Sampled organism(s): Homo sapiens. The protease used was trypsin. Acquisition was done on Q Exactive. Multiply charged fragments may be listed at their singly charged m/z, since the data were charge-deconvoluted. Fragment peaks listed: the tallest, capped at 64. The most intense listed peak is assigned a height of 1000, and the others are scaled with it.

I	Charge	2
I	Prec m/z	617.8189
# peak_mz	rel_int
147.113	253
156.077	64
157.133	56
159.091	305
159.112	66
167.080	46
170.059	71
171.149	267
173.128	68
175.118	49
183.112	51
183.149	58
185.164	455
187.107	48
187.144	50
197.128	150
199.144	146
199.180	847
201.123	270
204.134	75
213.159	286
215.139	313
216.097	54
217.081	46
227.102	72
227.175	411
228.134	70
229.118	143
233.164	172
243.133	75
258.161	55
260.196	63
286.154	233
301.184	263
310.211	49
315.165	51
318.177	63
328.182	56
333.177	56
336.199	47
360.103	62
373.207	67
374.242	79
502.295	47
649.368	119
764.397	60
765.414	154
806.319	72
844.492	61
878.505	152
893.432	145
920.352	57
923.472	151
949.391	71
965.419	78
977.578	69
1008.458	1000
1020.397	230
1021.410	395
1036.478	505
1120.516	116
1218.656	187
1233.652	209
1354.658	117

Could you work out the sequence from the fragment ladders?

The neutral mass of the precursor (m/z 617.8189, 2+) is 1233.623 Da.

Beginning at water plus a proton (19.018), read the y ions from the C-terminus:
y1 147.113: +128.095 = K
y2 260.196: +113.083 = L/I
y3 374.242: +114.046 = N
y4 502.295: +128.053 = Q
y5 649.368: +147.073 = F
y6 764.397: +115.029 = D
y7 893.432: +129.035 = E
y8 1008.458: +115.026 = D
Between the last y ion and the whole peptide (MH+): 226.17 = a mass that would fit L/I + L/I

The steps fix (226.17 Da)DEDFQNLK, where a mass stands for residues that they leave open. L = Leu or Ile.

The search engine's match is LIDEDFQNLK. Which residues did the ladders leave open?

226.17 = LI (calculated 226.168)
Peptide mass: 1233.624 Da (calculated).

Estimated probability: 99%
Annotation: y1 147.113 | a2 199.180 | b2 227.175 | y2 260.196 | internal DED 360.103 | y3 374.242 | y4 502.295 | y5 649.368 | y6 764.397 | y7 893.432 | y8 1008.458